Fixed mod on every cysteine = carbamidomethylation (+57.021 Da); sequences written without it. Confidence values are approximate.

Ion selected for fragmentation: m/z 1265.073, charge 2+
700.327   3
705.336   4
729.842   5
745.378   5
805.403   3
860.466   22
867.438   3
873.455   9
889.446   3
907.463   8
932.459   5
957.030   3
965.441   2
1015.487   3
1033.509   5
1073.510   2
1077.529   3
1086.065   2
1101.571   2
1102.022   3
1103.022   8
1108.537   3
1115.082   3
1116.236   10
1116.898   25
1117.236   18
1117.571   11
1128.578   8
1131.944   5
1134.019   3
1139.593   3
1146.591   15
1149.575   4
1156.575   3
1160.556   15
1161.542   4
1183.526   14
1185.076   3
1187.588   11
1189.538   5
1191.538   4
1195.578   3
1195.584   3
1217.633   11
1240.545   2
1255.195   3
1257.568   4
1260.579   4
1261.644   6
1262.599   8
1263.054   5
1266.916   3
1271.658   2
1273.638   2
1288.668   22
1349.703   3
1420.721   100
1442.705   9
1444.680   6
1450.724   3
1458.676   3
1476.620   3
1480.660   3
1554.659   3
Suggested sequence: DANTQGIYDACTATASALCEAGIR [60%] / MMRTEYSSGQSKEM[Oxidation]YEFRPR [10%] / other [30%]
More than one peptide fits the precursor and some of the fragments.
Fragment assignments under the best match:
705.336,y6
889.446,y8 +AL
1480.660,y14
700.327,b7

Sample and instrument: This one is from Arabidopsis thaliana. The digestion used trypsin. MS used: maXis.